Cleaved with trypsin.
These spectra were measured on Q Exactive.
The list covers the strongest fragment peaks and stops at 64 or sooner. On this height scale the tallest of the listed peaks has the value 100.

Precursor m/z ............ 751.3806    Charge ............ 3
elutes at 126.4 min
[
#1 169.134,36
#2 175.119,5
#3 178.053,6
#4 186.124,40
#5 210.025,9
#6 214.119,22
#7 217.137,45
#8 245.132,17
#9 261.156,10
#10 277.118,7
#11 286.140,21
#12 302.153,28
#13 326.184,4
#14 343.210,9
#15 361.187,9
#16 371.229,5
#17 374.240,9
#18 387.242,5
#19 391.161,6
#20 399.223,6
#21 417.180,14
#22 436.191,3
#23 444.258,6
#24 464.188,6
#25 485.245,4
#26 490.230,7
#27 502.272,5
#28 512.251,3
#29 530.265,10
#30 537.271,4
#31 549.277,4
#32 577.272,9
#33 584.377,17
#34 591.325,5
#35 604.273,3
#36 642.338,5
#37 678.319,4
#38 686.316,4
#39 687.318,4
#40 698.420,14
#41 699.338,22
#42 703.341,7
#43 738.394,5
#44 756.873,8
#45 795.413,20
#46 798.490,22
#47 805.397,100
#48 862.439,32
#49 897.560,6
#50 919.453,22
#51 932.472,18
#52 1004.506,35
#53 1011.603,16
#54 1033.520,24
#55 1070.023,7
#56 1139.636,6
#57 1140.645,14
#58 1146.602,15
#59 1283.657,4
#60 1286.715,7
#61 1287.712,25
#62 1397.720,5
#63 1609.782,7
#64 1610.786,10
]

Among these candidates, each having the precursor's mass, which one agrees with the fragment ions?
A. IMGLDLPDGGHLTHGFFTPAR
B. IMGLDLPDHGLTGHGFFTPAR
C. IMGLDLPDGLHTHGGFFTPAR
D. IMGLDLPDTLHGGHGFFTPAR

Pick A, IMGLDLPDGGHLTHGFFTPAR. Counting the matched b and y ions gives 21 for A, 17 for B, 16 for C and 17 for D.

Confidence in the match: 0.99
What each peak is: y15++ at 805.40 | a2 at 217.14 | y19++ at 1004.51 | b3 at 302.15 | y9 at 1033.52 | y17++ at 919.45 | y4-NH3++ at 214.12 | internal GLD at 286.14 | y7 at 795.41 | y8 at 932.47 | b2 at 245.13 | y10 at 1146.60 | internal MGLD at 417.18 | b5 at 530.27 | y15 isotope at 1610.79 | y3 at 343.21 | y6-NH3++ at 361.19 | internal PDGGHL at 577.27 | y14++ at 756.87 | y15 at 1609.78 | y20++ at 1070.02 | internal PDGGH at 464.19 | internal GLDL at 399.22 | y4 at 444.26 | y6 at 738.39 | y13 at 1397.72 | y5 at 591.33 | y1 at 175.12 | y11++ at 642.34 | a5 at 502.27 | y3-NH3 at 326.18 | y11 at 1283.66 | b5-H2O at 512.25
Another precursor seems to contribute: NVFENVVNPILNK [z=2] - y2 at 261.16 | y3 at 374.24 | b4 at 490.23 | y5 at 584.38 | b5 at 604.27 | y6 at 698.42 | b6 at 703.34 | y10 at 1139.64 | y11 at 1286.72